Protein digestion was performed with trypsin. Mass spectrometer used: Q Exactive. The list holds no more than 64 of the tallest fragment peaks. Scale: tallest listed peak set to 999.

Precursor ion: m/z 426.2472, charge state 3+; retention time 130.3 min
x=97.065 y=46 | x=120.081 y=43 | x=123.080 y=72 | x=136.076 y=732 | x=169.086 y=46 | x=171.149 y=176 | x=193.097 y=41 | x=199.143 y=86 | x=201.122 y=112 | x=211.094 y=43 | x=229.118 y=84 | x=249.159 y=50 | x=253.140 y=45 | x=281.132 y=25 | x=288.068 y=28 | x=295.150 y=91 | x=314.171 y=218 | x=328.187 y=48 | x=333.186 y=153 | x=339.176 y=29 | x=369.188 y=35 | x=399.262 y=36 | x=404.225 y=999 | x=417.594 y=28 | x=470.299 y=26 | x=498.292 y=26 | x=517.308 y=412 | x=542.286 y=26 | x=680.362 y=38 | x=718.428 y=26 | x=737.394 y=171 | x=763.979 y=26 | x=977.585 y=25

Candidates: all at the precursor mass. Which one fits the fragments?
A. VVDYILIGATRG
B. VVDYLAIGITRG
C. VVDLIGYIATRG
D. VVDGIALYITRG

Answer: C

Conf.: secure
Identified fragments: y3 (333.186) | y4 (404.225) | y5 (517.308) | y6 (680.362) | y7 (737.394) | b2 (199.143) | b3 (314.171) | a2 (171.149) | internal DL-CO (201.122) | internal DL (229.118) | internal VDL (328.187) | immonium Y (136.076)